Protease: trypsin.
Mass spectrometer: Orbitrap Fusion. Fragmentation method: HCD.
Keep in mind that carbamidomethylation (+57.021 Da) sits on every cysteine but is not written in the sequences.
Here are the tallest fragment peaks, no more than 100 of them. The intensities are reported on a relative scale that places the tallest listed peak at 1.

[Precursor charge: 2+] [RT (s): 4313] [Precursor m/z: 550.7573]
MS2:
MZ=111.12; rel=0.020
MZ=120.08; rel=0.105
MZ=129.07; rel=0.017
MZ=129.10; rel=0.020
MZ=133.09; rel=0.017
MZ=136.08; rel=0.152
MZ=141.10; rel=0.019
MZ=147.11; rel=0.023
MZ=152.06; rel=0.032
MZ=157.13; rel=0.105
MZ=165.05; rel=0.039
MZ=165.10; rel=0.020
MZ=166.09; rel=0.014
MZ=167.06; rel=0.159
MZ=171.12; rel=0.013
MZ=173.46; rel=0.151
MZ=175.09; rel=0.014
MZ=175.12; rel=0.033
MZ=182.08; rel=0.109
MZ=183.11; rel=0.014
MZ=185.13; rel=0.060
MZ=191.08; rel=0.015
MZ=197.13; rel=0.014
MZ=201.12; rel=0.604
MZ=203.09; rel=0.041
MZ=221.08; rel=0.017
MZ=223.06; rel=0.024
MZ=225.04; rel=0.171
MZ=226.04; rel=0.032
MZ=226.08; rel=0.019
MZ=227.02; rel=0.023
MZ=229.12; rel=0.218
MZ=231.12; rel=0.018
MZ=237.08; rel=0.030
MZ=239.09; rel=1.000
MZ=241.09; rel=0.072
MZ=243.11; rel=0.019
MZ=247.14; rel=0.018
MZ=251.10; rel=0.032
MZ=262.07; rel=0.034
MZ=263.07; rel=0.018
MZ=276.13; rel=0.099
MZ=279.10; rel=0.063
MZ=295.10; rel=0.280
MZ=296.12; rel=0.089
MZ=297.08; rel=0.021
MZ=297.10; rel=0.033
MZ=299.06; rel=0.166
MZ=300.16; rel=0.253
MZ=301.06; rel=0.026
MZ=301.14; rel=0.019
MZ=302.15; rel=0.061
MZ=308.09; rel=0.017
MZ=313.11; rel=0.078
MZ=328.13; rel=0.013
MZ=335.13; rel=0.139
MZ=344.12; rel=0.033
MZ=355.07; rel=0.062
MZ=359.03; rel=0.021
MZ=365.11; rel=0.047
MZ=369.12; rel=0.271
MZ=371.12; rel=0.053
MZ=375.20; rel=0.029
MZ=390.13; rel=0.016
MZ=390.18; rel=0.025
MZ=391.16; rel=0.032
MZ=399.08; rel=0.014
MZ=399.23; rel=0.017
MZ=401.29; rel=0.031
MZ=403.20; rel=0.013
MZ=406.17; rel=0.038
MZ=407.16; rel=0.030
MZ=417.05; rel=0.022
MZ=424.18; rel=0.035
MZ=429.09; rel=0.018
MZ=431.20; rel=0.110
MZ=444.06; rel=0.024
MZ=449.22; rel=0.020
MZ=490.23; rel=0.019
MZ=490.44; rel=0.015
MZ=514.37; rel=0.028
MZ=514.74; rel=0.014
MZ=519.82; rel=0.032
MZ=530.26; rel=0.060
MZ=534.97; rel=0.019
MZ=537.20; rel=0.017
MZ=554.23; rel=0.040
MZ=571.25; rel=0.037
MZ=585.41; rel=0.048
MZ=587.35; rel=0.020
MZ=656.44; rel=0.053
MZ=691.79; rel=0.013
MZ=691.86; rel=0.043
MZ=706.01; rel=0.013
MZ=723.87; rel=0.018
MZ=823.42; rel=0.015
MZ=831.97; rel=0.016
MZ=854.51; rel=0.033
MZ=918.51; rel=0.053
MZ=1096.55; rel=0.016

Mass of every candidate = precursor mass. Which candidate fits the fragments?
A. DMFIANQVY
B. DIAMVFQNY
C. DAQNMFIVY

The answer is B. Number of matched b and y ions: 1 for A, 8 for B and 1 for C.

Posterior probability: 0.99
Peaks accounted for: 201.12 = a2, 300.16 = b3, 229.12 = b2, 136.08 = Imm-Y, 431.20 = b4, 182.08 = y1, 120.08 = Imm-F, 296.12 = y2, 279.10 = y2-NH3, 302.15 = int(AMV), 530.26 = b5, 554.23 = y4-NH3, 406.17 = y3-H2O, 571.25 = y4, 424.18 = y3, 407.16 = y3-NH3, 375.20 = int(VFQ), 390.18 = int(FQN), 449.22 = int(AMVF), 403.20 = a4